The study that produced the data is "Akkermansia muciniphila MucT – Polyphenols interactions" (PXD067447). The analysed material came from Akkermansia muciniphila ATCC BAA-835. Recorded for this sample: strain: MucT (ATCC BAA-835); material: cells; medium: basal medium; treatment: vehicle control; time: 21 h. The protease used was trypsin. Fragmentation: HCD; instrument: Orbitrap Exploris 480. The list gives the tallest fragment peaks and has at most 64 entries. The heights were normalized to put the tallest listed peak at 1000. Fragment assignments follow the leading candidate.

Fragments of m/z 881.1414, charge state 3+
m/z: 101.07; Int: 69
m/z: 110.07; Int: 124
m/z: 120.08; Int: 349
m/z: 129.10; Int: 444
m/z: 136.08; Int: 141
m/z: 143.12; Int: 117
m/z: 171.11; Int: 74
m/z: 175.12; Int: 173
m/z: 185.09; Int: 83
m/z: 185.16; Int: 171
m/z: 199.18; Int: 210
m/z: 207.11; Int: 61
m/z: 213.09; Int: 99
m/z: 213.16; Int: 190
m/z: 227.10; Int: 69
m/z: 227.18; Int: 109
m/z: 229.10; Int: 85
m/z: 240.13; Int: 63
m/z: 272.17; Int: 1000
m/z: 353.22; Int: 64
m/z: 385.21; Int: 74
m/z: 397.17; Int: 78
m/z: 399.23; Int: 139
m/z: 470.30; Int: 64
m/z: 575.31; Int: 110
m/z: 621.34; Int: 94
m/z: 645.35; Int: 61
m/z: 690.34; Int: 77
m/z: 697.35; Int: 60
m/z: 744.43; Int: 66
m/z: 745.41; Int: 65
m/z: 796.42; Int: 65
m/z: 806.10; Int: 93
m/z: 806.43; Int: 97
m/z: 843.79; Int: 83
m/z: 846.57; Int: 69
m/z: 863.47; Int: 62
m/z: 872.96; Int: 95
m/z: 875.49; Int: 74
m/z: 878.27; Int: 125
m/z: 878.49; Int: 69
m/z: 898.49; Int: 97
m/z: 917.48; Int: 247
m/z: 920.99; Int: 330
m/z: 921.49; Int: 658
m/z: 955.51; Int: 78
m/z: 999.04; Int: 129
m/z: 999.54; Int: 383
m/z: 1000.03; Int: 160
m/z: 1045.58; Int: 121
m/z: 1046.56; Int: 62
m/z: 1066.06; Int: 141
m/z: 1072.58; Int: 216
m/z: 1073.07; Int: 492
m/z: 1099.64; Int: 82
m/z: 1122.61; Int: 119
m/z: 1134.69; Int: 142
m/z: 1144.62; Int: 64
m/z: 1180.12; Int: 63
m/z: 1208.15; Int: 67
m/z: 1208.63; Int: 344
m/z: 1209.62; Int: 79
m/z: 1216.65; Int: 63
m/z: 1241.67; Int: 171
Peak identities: immonium F 120.08, y1 175.12, a2 199.18, b2 227.18, LGDV internal 385.21, b4 399.23, y5 575.31, b6 645.35, y6 690.34, y16-H2O(2+) 863.47, b9 898.49, y8 917.48, y17(2+) 920.99, y17(2+) iso1 921.49, y19(2+) 999.04, y9 1045.58, y20(2+) 1072.58, y10 1144.62
Proposed sequence: LLGDVFGVPEKAAEAVKNIDEAVTR
Est. probability: 0.99
Could also be: none close
Mods: none
Formula: C117H193N31O38
Calculated monoisotopic mass: 2640.4123 Da
Precursor mass error: -3.7 ppm
Share of listed intensity explained: 33%
Bonds covered: 12 of 24
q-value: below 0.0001
Protein: Periplasmic binding protein (Amuc_1928, B2UNM5)
Residues: 146-170
Protein's organism: Akkermansia muciniphila
Stretches of unproven order: G3-D4, G7-V8, E10-A15, N18-I19, E21-T24